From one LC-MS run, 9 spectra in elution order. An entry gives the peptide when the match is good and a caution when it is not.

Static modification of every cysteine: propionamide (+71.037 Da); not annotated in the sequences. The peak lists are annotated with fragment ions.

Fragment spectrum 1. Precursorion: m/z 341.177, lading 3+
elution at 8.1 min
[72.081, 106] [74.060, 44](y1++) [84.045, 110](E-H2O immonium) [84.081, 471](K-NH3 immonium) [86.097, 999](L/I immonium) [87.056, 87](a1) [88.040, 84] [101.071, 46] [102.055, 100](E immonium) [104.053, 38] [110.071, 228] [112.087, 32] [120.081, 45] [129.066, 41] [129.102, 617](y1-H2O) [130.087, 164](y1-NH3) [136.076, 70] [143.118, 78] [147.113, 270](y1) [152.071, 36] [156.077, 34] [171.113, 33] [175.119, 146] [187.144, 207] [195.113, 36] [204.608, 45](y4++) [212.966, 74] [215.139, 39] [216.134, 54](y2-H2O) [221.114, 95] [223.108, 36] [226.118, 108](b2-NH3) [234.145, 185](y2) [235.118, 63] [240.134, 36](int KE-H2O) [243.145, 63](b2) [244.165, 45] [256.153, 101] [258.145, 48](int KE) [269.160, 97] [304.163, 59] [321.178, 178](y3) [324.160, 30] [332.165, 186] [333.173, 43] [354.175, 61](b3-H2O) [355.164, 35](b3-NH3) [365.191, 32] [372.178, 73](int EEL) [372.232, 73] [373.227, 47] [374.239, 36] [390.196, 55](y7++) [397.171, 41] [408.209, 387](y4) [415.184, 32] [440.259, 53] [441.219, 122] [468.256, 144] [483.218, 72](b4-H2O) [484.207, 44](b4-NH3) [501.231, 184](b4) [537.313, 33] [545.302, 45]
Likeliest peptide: NKEELSSSK
Match confidence: 0.99
Alternative assignments: none
Molecular formula: C41H72N12O18
Calculated monoisotopic mass: 1020.5088 Da
Taxon: Bos taurus
Precursor neutral mass: 1020.509 Da

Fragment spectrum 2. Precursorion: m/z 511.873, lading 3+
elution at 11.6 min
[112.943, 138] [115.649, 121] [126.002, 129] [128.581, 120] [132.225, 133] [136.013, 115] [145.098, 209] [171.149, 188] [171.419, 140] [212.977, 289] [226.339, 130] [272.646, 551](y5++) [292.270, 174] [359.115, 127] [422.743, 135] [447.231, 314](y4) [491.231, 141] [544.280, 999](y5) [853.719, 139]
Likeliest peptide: GSDQDEGEGDPSQGR
Match confidence: 0.60
Alternative assignments: another sequence or form (confidence 0.40)
Precursor neutral mass: 1532.597 Da

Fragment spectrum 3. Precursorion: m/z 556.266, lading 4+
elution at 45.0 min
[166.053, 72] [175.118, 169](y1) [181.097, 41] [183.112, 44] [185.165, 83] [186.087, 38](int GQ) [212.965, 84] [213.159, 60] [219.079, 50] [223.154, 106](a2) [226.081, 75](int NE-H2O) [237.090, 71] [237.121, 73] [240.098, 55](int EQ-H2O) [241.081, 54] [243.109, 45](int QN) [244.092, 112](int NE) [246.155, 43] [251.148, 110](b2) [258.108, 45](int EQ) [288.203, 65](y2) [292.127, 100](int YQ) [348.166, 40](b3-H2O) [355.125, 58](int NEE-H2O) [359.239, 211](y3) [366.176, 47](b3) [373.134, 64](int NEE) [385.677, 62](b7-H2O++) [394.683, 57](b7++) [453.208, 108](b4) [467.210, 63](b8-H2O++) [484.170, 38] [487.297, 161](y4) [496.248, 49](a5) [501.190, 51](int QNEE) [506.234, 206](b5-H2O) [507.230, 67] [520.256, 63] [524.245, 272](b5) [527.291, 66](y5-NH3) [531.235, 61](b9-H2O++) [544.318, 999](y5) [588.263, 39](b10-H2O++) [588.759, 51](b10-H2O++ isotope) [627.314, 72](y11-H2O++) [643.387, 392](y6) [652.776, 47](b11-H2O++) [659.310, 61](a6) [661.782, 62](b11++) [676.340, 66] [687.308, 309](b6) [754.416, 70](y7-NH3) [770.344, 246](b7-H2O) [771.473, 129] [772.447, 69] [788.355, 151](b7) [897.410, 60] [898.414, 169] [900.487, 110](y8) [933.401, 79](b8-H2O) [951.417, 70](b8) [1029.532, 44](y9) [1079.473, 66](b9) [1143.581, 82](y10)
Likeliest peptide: HIDSAYTYQNEEQVGQAIR
Match confidence: 0.99
Alternative assignments: none
Molecular formula: C95H144N28O34
Calculated monoisotopic mass: 2221.0400 Da
Taxon: Bos taurus
Precursor neutral mass: 2221.035 Da

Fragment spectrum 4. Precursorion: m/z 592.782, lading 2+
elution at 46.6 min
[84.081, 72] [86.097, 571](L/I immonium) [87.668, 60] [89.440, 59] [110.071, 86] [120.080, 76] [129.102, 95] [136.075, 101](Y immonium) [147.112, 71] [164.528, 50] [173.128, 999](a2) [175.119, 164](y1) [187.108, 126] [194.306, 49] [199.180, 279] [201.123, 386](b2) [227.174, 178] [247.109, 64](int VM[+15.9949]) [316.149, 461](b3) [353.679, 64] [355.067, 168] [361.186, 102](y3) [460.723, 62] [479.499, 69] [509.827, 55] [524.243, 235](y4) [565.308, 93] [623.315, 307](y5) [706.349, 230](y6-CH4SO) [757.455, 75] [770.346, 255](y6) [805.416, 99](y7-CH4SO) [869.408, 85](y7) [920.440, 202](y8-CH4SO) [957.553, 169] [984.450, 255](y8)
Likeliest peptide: SLDVM[+15.9949]VYADR
Match confidence: 0.99
Alternative assignments: none
Molecular formula: C50H81N13O18S
Calculated monoisotopic mass: 1183.5543 Da
Taxon: Bos taurus
Precursor neutral mass: 1183.549 Da

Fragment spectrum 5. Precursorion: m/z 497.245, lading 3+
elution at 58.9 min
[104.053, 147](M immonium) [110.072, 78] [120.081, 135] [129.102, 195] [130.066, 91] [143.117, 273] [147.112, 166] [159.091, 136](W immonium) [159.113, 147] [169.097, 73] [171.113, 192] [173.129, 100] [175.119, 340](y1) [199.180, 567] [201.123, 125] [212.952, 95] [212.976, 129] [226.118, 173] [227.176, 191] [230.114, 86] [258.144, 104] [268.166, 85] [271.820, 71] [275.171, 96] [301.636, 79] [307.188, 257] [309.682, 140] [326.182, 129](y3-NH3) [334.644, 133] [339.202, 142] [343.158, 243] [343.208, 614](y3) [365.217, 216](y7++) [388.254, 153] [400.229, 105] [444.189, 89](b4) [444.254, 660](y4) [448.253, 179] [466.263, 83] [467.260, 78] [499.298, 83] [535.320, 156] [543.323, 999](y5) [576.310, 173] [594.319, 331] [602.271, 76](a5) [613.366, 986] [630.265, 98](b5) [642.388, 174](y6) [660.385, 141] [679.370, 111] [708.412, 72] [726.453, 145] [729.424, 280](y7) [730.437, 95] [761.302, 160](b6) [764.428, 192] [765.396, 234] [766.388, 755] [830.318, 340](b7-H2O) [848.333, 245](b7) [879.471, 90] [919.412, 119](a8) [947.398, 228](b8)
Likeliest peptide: GDRDWMSVVTPAR
Match confidence: 0.99
Alternative assignments: none
Molecular formula: C63H100N20O20S
Calculated monoisotopic mass: 1488.7143 Da
Taxon: Bos taurus
Precursor neutral mass: 1488.713 Da

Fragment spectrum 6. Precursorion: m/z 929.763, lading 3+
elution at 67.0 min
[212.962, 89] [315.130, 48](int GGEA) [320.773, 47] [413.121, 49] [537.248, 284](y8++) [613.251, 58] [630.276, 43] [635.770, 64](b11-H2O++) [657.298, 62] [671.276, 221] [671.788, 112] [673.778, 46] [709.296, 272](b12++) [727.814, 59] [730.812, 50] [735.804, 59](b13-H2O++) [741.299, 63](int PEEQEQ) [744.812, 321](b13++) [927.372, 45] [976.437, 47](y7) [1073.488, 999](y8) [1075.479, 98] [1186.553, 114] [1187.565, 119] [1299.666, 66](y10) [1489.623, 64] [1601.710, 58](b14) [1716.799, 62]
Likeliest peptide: FPTLEHCCTGGEALLPEEQEQWK
Match confidence: 0.60
Alternative assignments: another sequence or form (confidence 0.40)
Precursor neutral mass: 2786.267 Da

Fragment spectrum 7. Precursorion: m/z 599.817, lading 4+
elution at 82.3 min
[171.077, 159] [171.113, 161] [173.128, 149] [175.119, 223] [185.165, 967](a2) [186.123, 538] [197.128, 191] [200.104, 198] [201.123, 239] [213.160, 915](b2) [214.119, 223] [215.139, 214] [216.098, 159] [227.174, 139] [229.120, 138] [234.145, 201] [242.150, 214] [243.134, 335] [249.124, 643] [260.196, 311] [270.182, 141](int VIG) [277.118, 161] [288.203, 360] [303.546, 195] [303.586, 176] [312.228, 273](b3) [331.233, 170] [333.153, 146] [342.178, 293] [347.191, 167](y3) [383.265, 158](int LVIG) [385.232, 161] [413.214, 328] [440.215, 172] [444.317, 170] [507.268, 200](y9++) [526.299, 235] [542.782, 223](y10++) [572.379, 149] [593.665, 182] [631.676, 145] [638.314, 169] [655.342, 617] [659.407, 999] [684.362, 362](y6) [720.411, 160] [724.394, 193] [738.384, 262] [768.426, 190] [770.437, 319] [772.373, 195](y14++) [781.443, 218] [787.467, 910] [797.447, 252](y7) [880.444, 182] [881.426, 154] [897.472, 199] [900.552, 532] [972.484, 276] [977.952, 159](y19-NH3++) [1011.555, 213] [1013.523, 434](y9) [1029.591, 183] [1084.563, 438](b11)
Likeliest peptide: VLVIGLGNSGCDIASELSHIAEK
Match confidence: 0.90
Alternative assignments: none
Molecular formula: C103H174N28O35S
Calculated monoisotopic mass: 2395.2417 Da
Taxon: Bos taurus
Precursor neutral mass: 2395.239 Da
Likely interfering peptide: NVQALEIELQSQLALK (3+, m/z 599.67): 214.119 b2, 260.196 y2, 331.233 y3, 342.178 b3, 413.214 b4, 444.317 y4, 526.299 b5, 655.342 b6, 659.407 y6, 768.426 b7, 787.467 y7, 900.552 y8, 1029.591 y9

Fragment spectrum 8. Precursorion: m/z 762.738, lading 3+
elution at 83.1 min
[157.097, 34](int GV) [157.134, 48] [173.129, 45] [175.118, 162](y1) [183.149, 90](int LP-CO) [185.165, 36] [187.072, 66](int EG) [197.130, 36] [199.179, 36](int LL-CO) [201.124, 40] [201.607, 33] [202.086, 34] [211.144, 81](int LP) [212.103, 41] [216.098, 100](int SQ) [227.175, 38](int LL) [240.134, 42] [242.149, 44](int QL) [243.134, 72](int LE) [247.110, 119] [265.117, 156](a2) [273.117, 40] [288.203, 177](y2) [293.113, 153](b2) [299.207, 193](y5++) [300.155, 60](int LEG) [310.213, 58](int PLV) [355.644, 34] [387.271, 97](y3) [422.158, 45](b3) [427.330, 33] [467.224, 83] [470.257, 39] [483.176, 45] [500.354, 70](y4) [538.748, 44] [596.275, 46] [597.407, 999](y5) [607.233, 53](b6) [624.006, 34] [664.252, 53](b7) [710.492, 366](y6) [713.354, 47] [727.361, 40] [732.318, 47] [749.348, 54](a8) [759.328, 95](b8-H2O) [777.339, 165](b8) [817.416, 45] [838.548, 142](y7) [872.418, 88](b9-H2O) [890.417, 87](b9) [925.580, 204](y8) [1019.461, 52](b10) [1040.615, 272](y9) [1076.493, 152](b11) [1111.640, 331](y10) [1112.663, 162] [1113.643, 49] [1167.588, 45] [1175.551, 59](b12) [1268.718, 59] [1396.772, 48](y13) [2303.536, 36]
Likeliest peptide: YEEGGAGLLEGVADSQLPLVLR
Match confidence: 0.99
Alternative assignments: none
Molecular formula: C101H164N26O34
Calculated monoisotopic mass: 2285.1903 Da
Taxon: Bos taurus
Precursor neutral mass: 2285.192 Da

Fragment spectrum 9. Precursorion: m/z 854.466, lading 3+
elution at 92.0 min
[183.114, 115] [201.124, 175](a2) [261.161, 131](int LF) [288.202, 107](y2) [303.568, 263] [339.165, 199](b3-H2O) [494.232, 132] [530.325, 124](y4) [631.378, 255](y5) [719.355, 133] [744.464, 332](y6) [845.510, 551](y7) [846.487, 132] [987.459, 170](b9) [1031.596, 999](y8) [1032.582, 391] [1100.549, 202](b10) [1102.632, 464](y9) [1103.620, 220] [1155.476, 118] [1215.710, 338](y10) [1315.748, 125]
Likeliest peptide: EVQSEDSVLLFVIAWTITEIIR
Match confidence: 0.90
Alternative assignments: none
Molecular formula: C118H189N27O36
Calculated monoisotopic mass: 2560.3789 Da
Taxon: Bos taurus
Precursor neutral mass: 2560.376 Da

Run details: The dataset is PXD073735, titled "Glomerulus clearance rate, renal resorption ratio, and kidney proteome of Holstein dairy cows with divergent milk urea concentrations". The sample was prepared from Bos taurus. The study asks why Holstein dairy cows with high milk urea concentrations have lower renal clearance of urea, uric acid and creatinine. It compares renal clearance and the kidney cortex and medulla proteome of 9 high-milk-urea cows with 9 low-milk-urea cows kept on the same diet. Experimental condition: strain: German Holstein; material: kidney cortex and medulla; medium: total mixed ration, 15% crude protein. Enzymatic digestion was performed using trypsin. Acquisition instrument: Q Exactive HF.